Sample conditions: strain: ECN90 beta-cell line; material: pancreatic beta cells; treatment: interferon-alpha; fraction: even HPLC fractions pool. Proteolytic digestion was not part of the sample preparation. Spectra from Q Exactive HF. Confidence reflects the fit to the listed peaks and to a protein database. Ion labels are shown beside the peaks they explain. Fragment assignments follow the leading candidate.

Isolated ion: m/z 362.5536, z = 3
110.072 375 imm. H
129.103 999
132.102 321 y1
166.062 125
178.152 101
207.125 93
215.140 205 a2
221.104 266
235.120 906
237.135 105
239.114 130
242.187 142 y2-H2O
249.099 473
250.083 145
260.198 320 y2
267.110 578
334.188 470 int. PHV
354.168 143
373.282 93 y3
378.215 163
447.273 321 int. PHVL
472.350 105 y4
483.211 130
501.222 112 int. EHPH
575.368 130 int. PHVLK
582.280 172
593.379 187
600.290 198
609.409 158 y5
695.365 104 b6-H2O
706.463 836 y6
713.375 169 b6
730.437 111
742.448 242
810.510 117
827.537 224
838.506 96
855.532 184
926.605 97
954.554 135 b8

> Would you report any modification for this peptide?
No, none to report.

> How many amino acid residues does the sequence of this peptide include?
9 residues long.

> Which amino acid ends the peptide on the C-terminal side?
Residue: leucine or isoleucine (L/I).

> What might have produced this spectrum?
IEHPHVLKL
Posterior probability: 99%

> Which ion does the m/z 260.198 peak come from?
m/z 260.198 = y2; the last 2 residues (KL), charge 1+.